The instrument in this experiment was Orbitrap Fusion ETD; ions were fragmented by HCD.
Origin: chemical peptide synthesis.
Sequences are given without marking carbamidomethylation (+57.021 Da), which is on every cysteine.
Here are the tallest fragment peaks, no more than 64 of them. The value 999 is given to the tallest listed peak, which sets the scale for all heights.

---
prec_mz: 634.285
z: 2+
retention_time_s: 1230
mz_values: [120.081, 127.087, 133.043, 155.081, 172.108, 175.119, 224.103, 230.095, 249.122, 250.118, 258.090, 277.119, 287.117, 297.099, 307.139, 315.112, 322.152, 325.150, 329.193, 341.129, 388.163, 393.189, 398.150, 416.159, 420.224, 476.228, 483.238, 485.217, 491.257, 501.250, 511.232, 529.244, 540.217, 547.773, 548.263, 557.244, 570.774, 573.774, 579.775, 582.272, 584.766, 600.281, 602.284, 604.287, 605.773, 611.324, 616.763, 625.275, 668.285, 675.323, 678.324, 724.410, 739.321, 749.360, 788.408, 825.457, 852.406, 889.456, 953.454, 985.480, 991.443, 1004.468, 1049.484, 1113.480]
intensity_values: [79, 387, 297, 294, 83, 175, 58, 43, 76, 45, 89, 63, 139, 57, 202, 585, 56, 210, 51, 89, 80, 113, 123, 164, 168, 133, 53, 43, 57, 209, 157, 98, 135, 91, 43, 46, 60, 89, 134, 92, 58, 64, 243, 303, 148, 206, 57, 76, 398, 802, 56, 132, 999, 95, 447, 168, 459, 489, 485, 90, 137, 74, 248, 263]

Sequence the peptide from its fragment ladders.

Precursor record: m/z 634.285 | charge 2+ | neutral mass 1266.555 Da.

Beginning at water plus a proton (19.018), read the y ions from the C-terminus:
y1 175.119: +156.101 = R
y2 322.152: +147.033 = M(+15.99)
y3 393.189: +71.037 = A
y5 668.285: +275.096 = perhaps M(+15.99) + Q (order unknown)
y6 739.321: +71.036 = A
y7 852.406: +113.085 = L/I
y8 953.454: +101.048 = T
y9 1113.480: +160.026 = C(+57.02)
Going from the last y ion to the whole peptide (MH+): 154.08 = perhaps G + P (order unknown)

In the b series, reading runs from the N-terminus and begins at a proton (1.007):
b2 155.081: +154.074 = perhaps G + P (order unknown)
b3 315.112: +160.031 = C(+57.02)
b4 416.159: +101.047 = T
b5 529.244: +113.085 = L/I
b6 600.281: +71.037 = A

Result: {154.074}CTLA{275.096}AM[Oxidation]R, incomplete where a mass is shown. Any L could be I.

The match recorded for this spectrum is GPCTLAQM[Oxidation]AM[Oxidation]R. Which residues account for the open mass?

- GP: calculated 154.074, observed 154.074
- QM[Oxidation]: calculated 275.094, observed 275.096
Whole peptide: calculated 1266.552 Da, measured 1266.555.

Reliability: almost certain, 99%
Interpreted peaks:
- 127.087: a2
- 133.043: imm. C(cam)
- 155.081: b2
- 175.119: y1
- 230.095: int. PC-CO
- 258.090: int. PC
- 287.117: a3
- 297.099: b3-H2O
- 315.112: b3
- 322.152: y2
- 329.193: y3-CH4SO
- 388.163: a4
- 393.189: y3
- 398.150: b4-H2O
- 416.159: b4
- 476.228: y4-CH4SO
- 501.250: a5
- 511.232: b5-H2O
- 529.244: b5
- 557.244: y9^2
- 573.774: y10-CH4SO^2
- 582.272: b6-H2O
- 600.281: b6
- 602.284: parent-CH4SO^2
- 604.287: y5-CH4SO
- 605.773: y10^2
- 625.275: parent-H2O^2
- 668.285: y5
- 675.323: y6-CH4SO
- 739.321: y6
- 788.408: y7-CH4SO
- 852.406: y7
- 889.456: y8-CH4SO
- 953.454: y8
- 1049.484: y9-CH4SO
- 1113.480: y9